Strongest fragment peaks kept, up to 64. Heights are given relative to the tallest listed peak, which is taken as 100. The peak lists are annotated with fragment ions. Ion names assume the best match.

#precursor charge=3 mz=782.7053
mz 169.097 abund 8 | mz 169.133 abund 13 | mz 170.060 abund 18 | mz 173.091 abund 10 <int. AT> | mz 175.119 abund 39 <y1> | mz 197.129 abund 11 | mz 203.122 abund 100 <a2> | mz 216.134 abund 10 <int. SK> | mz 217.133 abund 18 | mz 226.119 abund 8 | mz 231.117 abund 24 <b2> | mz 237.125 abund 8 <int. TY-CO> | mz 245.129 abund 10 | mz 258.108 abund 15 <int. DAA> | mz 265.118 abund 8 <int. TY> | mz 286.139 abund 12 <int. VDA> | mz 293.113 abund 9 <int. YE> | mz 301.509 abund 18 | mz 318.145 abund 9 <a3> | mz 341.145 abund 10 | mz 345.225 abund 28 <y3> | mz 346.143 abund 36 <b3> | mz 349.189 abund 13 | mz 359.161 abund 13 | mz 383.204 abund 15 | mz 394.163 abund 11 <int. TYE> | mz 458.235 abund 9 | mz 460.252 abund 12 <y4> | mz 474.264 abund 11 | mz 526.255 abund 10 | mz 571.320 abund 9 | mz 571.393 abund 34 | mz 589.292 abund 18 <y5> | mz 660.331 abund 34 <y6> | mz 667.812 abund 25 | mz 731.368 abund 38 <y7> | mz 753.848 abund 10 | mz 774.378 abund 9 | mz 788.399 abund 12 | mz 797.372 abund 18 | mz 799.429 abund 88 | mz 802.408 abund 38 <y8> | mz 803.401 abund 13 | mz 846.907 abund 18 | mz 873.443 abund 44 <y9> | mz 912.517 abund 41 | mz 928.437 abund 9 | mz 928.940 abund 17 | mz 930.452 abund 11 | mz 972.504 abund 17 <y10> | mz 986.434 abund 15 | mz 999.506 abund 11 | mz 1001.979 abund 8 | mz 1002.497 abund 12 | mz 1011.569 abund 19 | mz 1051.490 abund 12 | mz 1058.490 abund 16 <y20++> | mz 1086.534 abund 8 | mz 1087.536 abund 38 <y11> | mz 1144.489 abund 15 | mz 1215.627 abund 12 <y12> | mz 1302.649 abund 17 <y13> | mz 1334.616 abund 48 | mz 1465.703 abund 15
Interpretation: MVDAATYEYSKDVAAAAEDVAR (99%)
Error: +4.1 ppm | Share of listed intensity explained: 48% | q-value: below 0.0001 | Measured neutral mass: 2345.094 Da

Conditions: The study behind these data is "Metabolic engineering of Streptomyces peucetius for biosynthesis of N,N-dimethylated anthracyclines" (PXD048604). The sample was prepared from Streptomyces peucetius subsp. caesius. Proteolysis was carried out with trypsin. Data were collected with HCD fragmentation on Q Exactive HF.